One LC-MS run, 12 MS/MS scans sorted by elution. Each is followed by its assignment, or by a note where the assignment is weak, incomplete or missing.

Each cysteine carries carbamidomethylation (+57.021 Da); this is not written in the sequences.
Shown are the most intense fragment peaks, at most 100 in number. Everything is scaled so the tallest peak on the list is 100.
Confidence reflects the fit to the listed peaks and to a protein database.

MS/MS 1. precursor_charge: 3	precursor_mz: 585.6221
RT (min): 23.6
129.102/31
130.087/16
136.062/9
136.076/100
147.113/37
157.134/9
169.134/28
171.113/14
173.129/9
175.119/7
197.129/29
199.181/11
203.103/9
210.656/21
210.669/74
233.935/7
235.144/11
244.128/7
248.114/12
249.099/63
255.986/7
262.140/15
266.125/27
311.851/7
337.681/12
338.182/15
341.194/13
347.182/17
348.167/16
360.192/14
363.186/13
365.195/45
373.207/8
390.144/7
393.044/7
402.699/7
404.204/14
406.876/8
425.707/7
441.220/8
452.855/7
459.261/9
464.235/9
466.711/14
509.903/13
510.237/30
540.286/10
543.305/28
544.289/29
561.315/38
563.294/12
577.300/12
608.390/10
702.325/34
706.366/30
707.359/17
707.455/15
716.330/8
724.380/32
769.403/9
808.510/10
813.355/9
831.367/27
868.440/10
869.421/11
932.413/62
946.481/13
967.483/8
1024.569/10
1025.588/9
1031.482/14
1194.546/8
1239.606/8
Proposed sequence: QHVPVYVTEN(deam)M(ox)VGHK
Match confidence: 0.95
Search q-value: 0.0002
Species: Cupriavidus necator
What each peak is:
ion	m/z
y1-H2O	129.102
y1-NH3	130.087
immonium Y	136.076
y1	147.113
VP-CO internal	169.134
VP internal	197.129
b2-H2O	248.114
b2-NH3	249.099
b2	266.125
y3	341.194
b3-H2O	347.182
b3-NH3	348.167
PVY internal	360.192
b3	365.195
VPVY internal	459.261
y8²⁺	466.711
b5-H2O	543.305
b5-NH3	544.289
b5	561.315
y6	702.325
b6-H2O	706.366
b6	724.380
y7-H2O	813.355
y7	831.367
y8	932.413
y9-CH4SO	967.483
y9	1031.482
y10	1194.546

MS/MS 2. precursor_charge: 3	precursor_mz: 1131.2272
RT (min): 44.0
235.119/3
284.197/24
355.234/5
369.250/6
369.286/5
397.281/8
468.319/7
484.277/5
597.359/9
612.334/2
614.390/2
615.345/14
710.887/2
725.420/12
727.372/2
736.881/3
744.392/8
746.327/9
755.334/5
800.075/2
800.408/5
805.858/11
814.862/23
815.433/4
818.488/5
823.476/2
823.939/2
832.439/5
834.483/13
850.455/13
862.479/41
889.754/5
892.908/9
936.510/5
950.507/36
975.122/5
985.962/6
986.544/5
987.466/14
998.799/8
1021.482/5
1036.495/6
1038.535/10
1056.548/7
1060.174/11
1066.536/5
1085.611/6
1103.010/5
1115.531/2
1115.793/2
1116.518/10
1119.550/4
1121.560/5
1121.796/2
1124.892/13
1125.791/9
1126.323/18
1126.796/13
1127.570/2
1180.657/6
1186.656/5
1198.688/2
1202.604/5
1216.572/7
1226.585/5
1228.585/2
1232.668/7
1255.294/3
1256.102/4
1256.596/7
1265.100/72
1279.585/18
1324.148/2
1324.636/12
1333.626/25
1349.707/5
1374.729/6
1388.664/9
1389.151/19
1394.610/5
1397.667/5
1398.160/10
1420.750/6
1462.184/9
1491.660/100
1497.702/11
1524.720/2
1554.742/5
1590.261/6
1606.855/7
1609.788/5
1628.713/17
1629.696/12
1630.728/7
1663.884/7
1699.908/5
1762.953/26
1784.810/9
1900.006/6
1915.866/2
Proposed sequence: VLALAEQHPNLYASVGVHPDYEGGEEPTLER at M+1
Match confidence: 0.99
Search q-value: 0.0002
Species: Cupriavidus necator
What each peak is:
ion	m/z
HP internal	235.119
b3	284.197
LALA internal	369.250
a4	369.286
b4	397.281
b5	468.319
b6	597.359
y5	615.345
b13²⁺	710.887
b7	725.420
y6-NH3	727.372
y6	744.392
y13²⁺	746.327
y14-H2O²⁺	805.858
y14²⁺	814.862
b16-NH3²⁺	823.939
b16²⁺	832.439
a8	834.483
b8	862.479
y16²⁺	892.908
b18²⁺	950.507
y18²⁺	985.962
y9	987.466
y19²⁺	1021.482
y28³⁺	1036.495
b20²⁺	1056.548
y29³⁺	1060.174
y20²⁺	1103.010
y10	1116.518
p-H2O³⁺	1124.892
b11	1186.656
b22²⁺	1202.604
y22²⁺	1216.572
y23-H2O²⁺	1256.102
y23-NH3²⁺	1256.596
y23²⁺	1265.100
y11	1279.585
b25²⁺	1324.148
y24-H2O²⁺	1324.636
y24²⁺	1333.626
b12	1349.707
b26²⁺	1388.664
y25-NH3²⁺	1389.151
y12	1394.610
y25²⁺	1397.667
y25²⁺ 13C	1398.160
b13	1420.750
y26²⁺	1462.184
y13	1491.660
y27²⁺	1497.702
b15	1606.855
y14	1628.713
b16	1663.884
b17	1762.953
y16	1784.810
b18	1900.006

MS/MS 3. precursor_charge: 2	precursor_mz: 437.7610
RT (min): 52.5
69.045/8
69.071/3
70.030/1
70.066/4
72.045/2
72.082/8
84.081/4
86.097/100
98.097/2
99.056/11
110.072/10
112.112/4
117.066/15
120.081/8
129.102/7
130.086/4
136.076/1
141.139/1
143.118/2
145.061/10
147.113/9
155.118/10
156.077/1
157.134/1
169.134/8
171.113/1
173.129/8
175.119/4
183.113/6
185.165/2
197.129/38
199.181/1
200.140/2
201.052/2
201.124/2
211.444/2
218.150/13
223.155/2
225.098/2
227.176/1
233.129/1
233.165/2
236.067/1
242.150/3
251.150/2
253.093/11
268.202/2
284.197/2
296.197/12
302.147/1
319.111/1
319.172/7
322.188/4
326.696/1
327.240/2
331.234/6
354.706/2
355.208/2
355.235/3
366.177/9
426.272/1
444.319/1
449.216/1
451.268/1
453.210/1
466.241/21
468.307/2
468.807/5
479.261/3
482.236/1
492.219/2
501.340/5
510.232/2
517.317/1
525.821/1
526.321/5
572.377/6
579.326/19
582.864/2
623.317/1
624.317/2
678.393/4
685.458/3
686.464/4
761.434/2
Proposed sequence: (+26)-IGVIFGSR
Match confidence: 0.80
What each peak is:
ion	m/z
immonium V	72.082
immonium L/I	86.097
a1	112.112
GS-CO internal	117.066
immonium F	120.081
GS internal	145.061
a2	169.134
y1	175.119
b2	197.129
a3	268.202
b3	296.197
y3-NH3	302.147
y3	319.172
y4-NH3	449.216
y4	466.241
y5	579.326
y6	678.393

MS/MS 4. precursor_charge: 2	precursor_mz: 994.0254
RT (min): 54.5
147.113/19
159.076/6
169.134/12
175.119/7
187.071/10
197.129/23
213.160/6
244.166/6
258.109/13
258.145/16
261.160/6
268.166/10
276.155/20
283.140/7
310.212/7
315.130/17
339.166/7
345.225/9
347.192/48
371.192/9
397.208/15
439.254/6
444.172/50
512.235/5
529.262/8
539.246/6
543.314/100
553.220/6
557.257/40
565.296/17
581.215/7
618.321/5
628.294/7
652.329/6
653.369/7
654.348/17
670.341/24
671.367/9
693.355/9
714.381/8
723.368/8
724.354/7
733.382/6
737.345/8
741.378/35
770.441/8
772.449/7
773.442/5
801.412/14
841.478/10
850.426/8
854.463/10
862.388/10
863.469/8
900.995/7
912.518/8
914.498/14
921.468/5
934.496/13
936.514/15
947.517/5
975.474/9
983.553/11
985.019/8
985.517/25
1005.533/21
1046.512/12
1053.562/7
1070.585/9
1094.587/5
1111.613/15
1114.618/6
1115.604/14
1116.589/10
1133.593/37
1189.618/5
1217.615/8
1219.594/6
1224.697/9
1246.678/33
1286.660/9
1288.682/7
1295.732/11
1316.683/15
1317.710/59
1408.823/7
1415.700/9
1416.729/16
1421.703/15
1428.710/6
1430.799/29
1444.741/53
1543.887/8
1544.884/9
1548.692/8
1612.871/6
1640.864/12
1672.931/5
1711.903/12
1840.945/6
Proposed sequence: none found

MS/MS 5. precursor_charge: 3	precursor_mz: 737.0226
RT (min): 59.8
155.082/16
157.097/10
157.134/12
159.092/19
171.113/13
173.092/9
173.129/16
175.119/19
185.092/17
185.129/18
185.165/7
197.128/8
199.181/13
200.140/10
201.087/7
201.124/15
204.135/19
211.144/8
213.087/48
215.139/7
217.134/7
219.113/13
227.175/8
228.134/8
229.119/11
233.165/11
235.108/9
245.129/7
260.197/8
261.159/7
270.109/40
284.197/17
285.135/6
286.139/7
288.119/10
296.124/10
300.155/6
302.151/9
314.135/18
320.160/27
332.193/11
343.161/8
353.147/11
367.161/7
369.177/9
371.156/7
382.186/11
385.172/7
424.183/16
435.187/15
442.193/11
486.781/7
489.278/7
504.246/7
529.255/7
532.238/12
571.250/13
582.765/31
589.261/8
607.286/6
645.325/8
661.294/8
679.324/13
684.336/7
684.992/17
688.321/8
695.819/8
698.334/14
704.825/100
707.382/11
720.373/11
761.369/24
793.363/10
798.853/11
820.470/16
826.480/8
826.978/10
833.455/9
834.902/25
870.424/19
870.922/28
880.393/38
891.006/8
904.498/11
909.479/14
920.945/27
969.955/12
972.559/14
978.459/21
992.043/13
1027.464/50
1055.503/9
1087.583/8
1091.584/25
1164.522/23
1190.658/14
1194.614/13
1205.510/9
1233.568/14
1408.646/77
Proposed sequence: VGPDTAFIPFHFSGW(diox)WQGK
Match confidence: 0.45
Other candidates: VGPDTAFIPFHFSGWW(diox)QGK - 0.45
These differ only in where the modification sits.
Species: Cupriavidus necator
What each peak is (top candidate):
ion	m/z
b2	157.097
immonium W	159.092
y2	204.135
GPD internal	270.109
DTA internal	288.119
PDT-H2O internal	296.124
TAF-H2O internal	302.151
PDT internal	314.135
TAF internal	320.160
y3	332.193
b4	369.177
GPDT internal	371.156
PFH internal	382.186
PDTA internal	385.172
DTAF internal	435.187
PFHF internal	529.255
PDTAF internal	532.238
y9²⁺	582.765
PDTAFI internal	645.325
y17³⁺	684.992
y11-H2O²⁺	695.819
y11²⁺	704.825
y12²⁺	761.369
y6	793.363
y13²⁺	834.902
y14²⁺	870.424
y14²⁺ 13C	870.922
y7	880.393
y15²⁺	920.945
y16²⁺	978.459
y8	1027.464
y18²⁺	1055.503
y9	1164.522
y11	1408.646

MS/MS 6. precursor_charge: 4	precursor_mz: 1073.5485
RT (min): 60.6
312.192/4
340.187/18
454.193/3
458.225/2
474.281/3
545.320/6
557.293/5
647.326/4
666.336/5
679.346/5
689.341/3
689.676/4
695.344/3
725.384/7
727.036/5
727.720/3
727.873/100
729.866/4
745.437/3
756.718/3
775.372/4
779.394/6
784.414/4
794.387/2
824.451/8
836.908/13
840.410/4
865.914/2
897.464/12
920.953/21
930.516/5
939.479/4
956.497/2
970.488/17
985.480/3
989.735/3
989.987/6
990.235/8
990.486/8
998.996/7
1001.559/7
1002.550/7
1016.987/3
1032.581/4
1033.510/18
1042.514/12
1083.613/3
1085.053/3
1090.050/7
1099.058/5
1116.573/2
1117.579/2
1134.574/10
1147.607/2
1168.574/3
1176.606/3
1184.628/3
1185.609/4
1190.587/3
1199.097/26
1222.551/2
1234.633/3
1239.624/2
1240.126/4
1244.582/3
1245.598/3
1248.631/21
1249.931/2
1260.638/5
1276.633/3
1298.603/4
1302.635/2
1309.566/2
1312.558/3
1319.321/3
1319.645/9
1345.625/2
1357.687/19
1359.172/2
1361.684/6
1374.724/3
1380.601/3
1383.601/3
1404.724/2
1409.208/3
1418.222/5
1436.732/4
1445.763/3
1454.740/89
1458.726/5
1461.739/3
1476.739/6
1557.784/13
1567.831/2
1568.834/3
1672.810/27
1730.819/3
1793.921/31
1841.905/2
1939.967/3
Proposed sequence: IDWLHEGHQQTLVDPAVGSLAEVPELPPGSDAGQTVAWIR at M+2
Match confidence: 0.99
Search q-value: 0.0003
What each peak is:
ion	m/z
PEL internal	340.187
PPGSD internal	454.193
y3	474.281
y4	545.320
b17³⁺	647.326
b18³⁺	666.336
y13²⁺	679.346
b19³⁺	695.344
y14²⁺	727.873
b12²⁺	729.866
y6	745.437
b21³⁺	756.718
b13²⁺	779.394
y15²⁺	784.414
b6	794.387
b14²⁺	836.908
y17²⁺	897.464
b16²⁺	920.953
y8	930.516
b17²⁺	970.488
b18-H2O²⁺	989.987
b18-NH3²⁺	990.486
b18²⁺	998.996
y9	1001.559
b19-H2O²⁺	1033.510
b19²⁺	1042.514
b20-H2O²⁺	1090.050
b20²⁺	1099.058
y10	1116.573
y10 13C	1117.579
b21²⁺	1134.574
y11-H2O	1185.609
b22-NH3²⁺	1190.587
b22²⁺	1199.097
b23-H2O²⁺	1239.624
b23-NH3²⁺	1240.126
b10	1244.582
b23²⁺	1248.631
y12	1260.638
b11	1345.625
y13	1357.687
b25²⁺	1361.684
b26-H2O²⁺	1409.208
b26²⁺	1418.222
y14-H2O	1436.732
y14	1454.740
b12	1458.726
b13	1557.784
y15	1567.831
y15 13C	1568.834
b14	1672.810
y17	1793.921
b17	1939.967

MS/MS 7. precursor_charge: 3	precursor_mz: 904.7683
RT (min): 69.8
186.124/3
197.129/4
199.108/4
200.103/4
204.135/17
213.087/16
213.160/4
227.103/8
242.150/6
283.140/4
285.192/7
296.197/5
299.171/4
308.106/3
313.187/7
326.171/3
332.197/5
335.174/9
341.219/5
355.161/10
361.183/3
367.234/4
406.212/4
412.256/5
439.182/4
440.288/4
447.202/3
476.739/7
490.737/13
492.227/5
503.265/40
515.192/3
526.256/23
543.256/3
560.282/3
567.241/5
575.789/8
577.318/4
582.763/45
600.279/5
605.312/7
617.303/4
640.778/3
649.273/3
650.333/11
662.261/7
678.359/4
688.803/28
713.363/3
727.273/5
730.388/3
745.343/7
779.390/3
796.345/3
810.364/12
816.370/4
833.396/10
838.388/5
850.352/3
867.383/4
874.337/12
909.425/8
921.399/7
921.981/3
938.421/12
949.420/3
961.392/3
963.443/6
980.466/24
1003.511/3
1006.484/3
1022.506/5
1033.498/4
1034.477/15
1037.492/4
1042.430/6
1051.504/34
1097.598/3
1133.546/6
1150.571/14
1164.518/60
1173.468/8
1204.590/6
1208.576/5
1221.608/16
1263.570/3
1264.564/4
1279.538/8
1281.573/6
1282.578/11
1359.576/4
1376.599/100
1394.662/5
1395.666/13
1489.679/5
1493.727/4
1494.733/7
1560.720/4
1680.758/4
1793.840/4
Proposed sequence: ALFCLGGNFAVALPDPEQCFPAMGK at M+2
Match confidence: 0.99
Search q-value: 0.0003
Species: Cupriavidus necator
What each peak is:
ion	m/z
y2-H2O	186.124
PE-CO internal	199.108
y2	204.135
PD internal	213.087
PE internal	227.103
AVA internal	242.150
FC internal	308.106
LPD internal	326.171
b3	332.197
y3	335.174
PEQ internal	355.161
y4	406.212
PDPE internal	439.182
b4	492.227
y5	503.265
PEQC internal	515.192
PDPEQ internal	567.241
a5	577.318
y10²⁺	582.763
b5	605.312
y6	650.333
PEQCF internal	662.261
y12²⁺	688.803
PDPEQC internal	727.273
y13²⁺	745.343
y7	810.364
b8-NH3	816.370
b8	833.396
y8-NH3	921.399
y8	938.421
b9-NH3	963.443
b9	980.466
b10-H2O	1033.498
b10-NH3	1034.477
b10	1051.504
b11-NH3	1133.546
b11	1150.571
y10	1164.518
b12-NH3	1204.590
b12	1221.608
y11	1279.538
y12-NH3	1359.576
y12	1376.599
y13	1489.679
y14	1560.720

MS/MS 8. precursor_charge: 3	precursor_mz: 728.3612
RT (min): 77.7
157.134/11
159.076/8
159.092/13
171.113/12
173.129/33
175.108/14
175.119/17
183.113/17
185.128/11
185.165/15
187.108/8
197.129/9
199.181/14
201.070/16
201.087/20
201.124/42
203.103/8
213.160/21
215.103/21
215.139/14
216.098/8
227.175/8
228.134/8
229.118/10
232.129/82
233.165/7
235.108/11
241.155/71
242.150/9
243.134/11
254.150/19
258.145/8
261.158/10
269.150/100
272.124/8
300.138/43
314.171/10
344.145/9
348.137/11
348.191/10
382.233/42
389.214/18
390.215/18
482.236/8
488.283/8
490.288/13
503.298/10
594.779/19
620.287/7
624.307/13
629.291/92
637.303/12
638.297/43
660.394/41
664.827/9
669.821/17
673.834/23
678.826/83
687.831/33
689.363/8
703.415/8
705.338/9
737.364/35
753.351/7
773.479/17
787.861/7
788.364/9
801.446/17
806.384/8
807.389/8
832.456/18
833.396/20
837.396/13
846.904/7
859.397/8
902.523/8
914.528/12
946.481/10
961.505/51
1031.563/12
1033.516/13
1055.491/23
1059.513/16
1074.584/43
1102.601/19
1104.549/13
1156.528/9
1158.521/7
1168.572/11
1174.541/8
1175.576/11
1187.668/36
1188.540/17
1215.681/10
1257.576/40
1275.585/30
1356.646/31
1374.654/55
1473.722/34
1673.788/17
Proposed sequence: VTAFDSTHTVESVVMSFIVN
Match confidence: 0.90
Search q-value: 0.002
Termini: one end was not made by the enzyme
What each peak is:
ion	m/z
a2	173.129
b2-H2O	183.113
b2	201.124
y2-NH3	215.103
y2	232.129
b3-H2O	254.150
SFI internal	348.191
b11²⁺	594.779
b12-H2O²⁺	629.291
b12²⁺	638.297
b13-H2O²⁺	678.826
b13²⁺	687.831
b14²⁺	737.364
b16-H2O²⁺	837.396
b8	859.397
b10	1059.513
b12-H2O	1257.576
b12	1275.585
b13-H2O	1356.646
b13	1374.654
b14	1473.722
b16-H2O	1673.788

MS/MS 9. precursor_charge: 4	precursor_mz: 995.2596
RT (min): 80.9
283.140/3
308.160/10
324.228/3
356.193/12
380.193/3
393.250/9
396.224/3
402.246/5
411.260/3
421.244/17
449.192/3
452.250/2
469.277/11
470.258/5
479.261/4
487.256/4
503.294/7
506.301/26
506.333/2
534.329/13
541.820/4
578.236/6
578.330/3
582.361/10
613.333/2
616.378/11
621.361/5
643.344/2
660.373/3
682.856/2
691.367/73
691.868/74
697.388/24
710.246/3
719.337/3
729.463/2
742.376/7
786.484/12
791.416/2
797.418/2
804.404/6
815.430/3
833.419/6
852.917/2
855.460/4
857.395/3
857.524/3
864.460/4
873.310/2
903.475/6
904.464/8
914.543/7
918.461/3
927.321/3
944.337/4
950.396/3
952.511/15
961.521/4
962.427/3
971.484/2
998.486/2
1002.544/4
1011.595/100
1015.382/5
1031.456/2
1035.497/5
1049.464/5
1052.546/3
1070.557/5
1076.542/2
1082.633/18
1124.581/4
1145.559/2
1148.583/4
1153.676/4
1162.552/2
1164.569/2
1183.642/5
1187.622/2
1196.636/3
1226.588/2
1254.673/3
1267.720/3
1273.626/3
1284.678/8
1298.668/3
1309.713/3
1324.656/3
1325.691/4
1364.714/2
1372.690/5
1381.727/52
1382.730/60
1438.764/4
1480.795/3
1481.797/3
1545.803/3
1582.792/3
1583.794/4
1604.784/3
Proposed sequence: VQQLLDPGTPFLELSQLAAYDMYDNAAPGAGIITGIGR at M+2
Match confidence: 0.95
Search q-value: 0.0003
Species: Cupriavidus necator
What each peak is:
ion	m/z
PGAG internal	283.140
b3	356.193
PGAGI internal	396.224
y4	402.246
b4-NH3	452.250
b4	469.277
QLLD internal	470.258
PFLE internal	487.256
y5	503.294
y11²⁺	506.301
y12²⁺	541.820
b5	582.361
PGTPFL internal	613.333
y6	616.378
y15²⁺	691.868
b6	697.388
y7	729.463
y8	786.484
y9	857.524
y10	914.543
b9	952.511
y11	1011.595
y12	1082.633
y13	1153.676
b11	1196.636
y14	1267.720
b12	1309.713
y15	1382.730
b13	1438.764
y16	1545.803
y31-H2O²⁺	1582.792

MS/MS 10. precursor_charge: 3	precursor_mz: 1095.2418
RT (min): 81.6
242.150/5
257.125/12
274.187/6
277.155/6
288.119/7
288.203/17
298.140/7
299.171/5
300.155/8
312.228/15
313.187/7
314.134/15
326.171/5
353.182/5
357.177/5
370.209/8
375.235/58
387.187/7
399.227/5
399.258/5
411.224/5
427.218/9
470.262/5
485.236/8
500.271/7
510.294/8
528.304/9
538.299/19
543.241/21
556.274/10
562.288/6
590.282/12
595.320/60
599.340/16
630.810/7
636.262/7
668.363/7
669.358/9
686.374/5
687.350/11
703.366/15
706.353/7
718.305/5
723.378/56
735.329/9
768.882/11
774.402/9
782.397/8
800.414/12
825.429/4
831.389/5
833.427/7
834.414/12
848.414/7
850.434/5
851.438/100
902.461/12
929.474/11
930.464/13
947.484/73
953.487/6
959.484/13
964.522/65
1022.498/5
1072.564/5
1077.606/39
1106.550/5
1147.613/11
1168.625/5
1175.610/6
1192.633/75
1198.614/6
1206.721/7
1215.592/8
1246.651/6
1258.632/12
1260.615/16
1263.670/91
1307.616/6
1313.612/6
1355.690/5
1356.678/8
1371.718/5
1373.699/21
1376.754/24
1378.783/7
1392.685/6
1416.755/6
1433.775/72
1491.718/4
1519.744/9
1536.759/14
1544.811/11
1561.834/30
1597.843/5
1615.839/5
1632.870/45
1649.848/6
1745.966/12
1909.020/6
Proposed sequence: VIVSEASNFPTDLYIAQGLADLLQQGYSLR at M+2
Match confidence: 0.99
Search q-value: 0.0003
Species: Cupriavidus necator
What each peak is:
ion	m/z
LQ internal	242.150
QQ internal	257.125
LY internal	277.155
SEA internal	288.119
y2	288.203
QGL internal	299.171
LAD internal	300.155
b3	312.228
IAQ internal	313.187
PTD internal	314.134
GLAD internal	357.177
LQQ internal	370.209
y3	375.235
VSEA internal	387.187
b4	399.258
PTDL internal	427.218
DLLQ internal	470.262
b5-H2O	510.294
b5	528.304
y4	538.299
PTDLY internal	590.282
y5	595.320
b6	599.340
b7-H2O	668.363
b7	686.374
PTDLYI internal	703.366
y6-NH3	706.353
y6	723.378
b8	800.414
y7-H2O	833.427
y7-NH3	834.414
y7	851.438
b9-H2O	929.474
b9-NH3	930.464
b9	947.484
y8	964.522
y9	1077.606
y10-NH3	1175.610
y10	1192.633
y11-NH3	1246.651
b12	1260.615
y11	1263.670
b13-H2O	1355.690
b13-NH3	1356.678
b13	1373.699
y12	1376.754
y13-NH3	1416.755
y13	1433.775
b14-NH3	1519.744
b14	1536.759
y14-NH3	1544.811
y14	1561.834
y15-NH3	1615.839
y15	1632.870
b15	1649.848
y16	1745.966
y17	1909.020

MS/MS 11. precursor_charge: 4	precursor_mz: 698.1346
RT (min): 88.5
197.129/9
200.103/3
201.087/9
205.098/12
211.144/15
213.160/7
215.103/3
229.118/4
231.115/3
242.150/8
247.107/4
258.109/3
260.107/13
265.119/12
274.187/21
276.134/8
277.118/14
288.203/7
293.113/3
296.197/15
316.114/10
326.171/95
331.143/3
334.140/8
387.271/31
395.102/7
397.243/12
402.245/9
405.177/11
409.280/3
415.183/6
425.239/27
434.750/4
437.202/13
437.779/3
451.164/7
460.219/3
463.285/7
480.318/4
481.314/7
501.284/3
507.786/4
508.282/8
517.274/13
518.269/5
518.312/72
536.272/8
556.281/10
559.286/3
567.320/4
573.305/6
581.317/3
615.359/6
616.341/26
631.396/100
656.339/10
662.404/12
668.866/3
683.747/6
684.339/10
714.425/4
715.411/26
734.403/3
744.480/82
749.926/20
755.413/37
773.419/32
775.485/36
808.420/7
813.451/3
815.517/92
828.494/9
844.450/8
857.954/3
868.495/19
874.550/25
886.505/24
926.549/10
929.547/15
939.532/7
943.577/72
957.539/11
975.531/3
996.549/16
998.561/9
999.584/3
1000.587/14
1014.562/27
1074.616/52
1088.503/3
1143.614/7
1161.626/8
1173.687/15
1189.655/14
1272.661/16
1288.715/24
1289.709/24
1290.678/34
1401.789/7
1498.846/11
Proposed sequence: EYGKPVVIAGFEPLDVMQAILMLVR at M+1
Match confidence: 0.99
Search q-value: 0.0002
Species: Cupriavidus necator
What each peak is:
ion	m/z
PV internal	197.129
QA internal	200.103
GF internal	205.098
PL internal	211.144
VI internal	213.160
DV internal	215.103
LD internal	229.118
VM internal	231.115
IAG internal	242.150
MQ internal	260.107
a2	265.119
y2	274.187
AGF internal	276.134
FE internal	277.118
b2	293.113
PVV internal	296.197
PLD internal	326.171
MQA internal	331.143
GFE internal	334.140
y3	387.271
AGFE internal	405.177
PVVI internal	409.280
PLDV internal	425.239
b8-H2O²⁺	434.750
b4-H2O	460.219
PVVIA internal	480.318
y4-NH3	501.284
b10²⁺	507.786
y4	518.312
PLDVM internal	556.281
b11²⁺	581.317
y5	631.396
b6-H2O	656.339
PLDVMQ internal	684.339
y6	744.480
y13²⁺	749.926
b7-H2O	755.413
b7	773.419
b15²⁺	808.420
y7	815.517
b16²⁺	857.954
b8-H2O	868.495
b8	886.505
y8-NH3	926.549
a9	929.547
b9-H2O	939.532
y8	943.577
b9	957.539
b10-H2O	996.549
b10	1014.562
y9	1074.616
b11-H2O	1143.614
b11	1161.626
y10	1173.687
b12-H2O	1272.661
y11	1288.715
y11 13C	1289.709
b12	1290.678
y12	1401.789
y13	1498.846

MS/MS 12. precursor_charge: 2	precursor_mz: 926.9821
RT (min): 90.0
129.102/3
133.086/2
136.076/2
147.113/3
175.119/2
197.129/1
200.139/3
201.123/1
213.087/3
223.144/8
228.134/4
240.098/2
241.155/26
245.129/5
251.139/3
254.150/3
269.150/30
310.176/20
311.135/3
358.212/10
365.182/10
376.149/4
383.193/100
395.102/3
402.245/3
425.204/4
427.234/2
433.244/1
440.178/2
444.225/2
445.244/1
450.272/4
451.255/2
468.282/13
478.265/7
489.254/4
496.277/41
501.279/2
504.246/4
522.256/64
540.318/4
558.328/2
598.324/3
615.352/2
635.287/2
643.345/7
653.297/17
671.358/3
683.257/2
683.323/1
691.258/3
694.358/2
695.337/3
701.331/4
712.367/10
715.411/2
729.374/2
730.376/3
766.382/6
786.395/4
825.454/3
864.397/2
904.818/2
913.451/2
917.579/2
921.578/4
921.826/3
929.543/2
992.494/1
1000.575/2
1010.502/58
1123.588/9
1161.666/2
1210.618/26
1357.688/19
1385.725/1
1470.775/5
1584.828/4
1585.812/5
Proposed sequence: (+26)-ELNLFSLPFLMPDYK
Match confidence: 0.90
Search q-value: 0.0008
Species: Cupriavidus necator
What each peak is:
ion	m/z
y1-H2O	129.102
immonium Y	136.076
y1	147.113
LN-CO internal	200.139
SL internal	201.123
PD internal	213.087
LN internal	228.134
a2	241.155
PF internal	245.129
b2-H2O	251.139
b2	269.150
y2	310.176
LPF internal	358.212
b3-H2O	365.182
PDY internal	376.149
b3	383.193
y3	425.204
FSLP internal	445.244
a4	468.282
b4-H2O	478.265
PFLM internal	489.254
b4	496.277
y4-H2O	504.246
y4	522.256
a5	615.352
y5-H2O	635.287
b5	643.345
y5	653.297
PFLMPD internal	701.331
b6-H2O	712.367
b6	730.376
y6	766.382
b7-H2O	825.454
y7	913.451
y8-H2O	992.494
y8	1010.502
y9	1123.588
y10	1210.618
y11	1357.688
y12	1470.775
y13	1584.828

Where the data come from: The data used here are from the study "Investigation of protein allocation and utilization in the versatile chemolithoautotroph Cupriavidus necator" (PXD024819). Organism(s): Cupriavidus necator H16. Enzyme: trypsin. Acquired on Q Exactive HF with HCD.